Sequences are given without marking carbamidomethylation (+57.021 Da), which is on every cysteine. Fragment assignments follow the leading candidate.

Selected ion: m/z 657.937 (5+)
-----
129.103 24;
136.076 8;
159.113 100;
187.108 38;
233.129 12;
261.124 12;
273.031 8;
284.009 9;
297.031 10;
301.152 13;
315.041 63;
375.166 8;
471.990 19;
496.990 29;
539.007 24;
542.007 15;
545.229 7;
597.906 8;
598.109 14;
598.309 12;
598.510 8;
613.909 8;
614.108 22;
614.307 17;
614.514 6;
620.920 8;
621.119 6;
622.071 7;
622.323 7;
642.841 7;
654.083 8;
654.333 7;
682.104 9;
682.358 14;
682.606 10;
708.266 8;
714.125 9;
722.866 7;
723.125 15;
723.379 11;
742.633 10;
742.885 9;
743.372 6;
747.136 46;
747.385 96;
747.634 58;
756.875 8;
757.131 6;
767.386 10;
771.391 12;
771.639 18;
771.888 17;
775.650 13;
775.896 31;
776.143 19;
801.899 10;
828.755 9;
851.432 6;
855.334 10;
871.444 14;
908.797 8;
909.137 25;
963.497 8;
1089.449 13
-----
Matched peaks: 708.266 -> y6, 855.334 -> y7, 1089.449 -> y9, 545.229 -> y9 2+, 801.899 -> y14 2+, 851.432 -> y15 2+, 828.755 -> y22 3+, 871.444 -> y23 3+, 909.137 -> y24 3+, 963.497 -> y25 3+, 597.906 -> y26 5+, 187.108 -> b2, 301.152 -> b3, 743.372 -> b13 2+, 159.113 -> a2, 654.333 -> parent-H2O 5+, 375.166 -> internal-NPY, 136.076 -> immonium Y, 598.109 -> y26 5+ 13C, 598.309 -> y26 5+ 13C2, 598.510 -> y26 5+ 13C3
Best match: SVNPYLQGQRLDNVVAKKSVPHFSDEDKD
ID confidence: highly likely
Alternatives: none close
Formula: C143H225N41O48
Calculated monoisotopic mass: 3284.6426 Da
Intensity explained: 31%
Order taken from the database: S1-V2, G8-N13, A16-V20, P21-H22, S24-D29

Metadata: The analysed material came from Homo sapiens. Tandem mass spectra were obtained by HCD.